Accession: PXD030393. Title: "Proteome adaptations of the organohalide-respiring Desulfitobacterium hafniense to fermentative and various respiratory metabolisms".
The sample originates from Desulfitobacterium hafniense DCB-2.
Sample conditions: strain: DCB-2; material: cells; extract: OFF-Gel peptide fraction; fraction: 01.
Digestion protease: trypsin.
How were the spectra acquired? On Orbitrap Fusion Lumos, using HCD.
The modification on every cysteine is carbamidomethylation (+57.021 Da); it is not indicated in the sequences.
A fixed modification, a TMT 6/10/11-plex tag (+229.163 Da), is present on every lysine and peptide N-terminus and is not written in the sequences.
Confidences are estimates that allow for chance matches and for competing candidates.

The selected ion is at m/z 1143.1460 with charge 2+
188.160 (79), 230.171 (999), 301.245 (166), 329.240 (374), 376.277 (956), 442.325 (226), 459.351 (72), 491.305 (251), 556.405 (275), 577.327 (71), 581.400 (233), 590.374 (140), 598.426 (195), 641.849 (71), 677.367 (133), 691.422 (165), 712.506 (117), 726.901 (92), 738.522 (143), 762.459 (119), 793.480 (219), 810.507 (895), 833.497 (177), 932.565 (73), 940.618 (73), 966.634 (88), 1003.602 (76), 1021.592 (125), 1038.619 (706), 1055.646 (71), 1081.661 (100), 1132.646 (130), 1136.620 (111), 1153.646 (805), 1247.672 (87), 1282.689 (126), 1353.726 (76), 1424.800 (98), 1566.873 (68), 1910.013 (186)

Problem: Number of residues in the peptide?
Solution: Residues: 17.

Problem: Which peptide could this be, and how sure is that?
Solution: VIRPDLDDEAVAATVDK
Estimated confidence: 99%

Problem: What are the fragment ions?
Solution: 376.28 [y1], 491.31 [y2], 590.37 [y3], 691.42 [y4], 762.46 [y5], 833.50 [y6], 932.57 [y7], 1003.60 [y8], 1132.65 [y9], 1247.67 [y10], 329.24 [b1], 442.33 [b2], 598.43 [b3], 810.51 [b5], 1038.62 [b7], 1153.65 [b8], 577.33 [b8++], 1282.69 [b9], 641.85 [b9++], 1353.73 [b10], 677.37 [b10++], 726.90 [b11++], 1910.01 [b16], 581.40 [b3-NH3], 793.48 [b5-NH3], 1021.59 [b7-NH3], 1136.62 [b8-NH3], 301.25 [a1], 230.17 [whole tag]

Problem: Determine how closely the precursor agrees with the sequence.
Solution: Calc. m/z 1143.1413, error +4.1 ppm.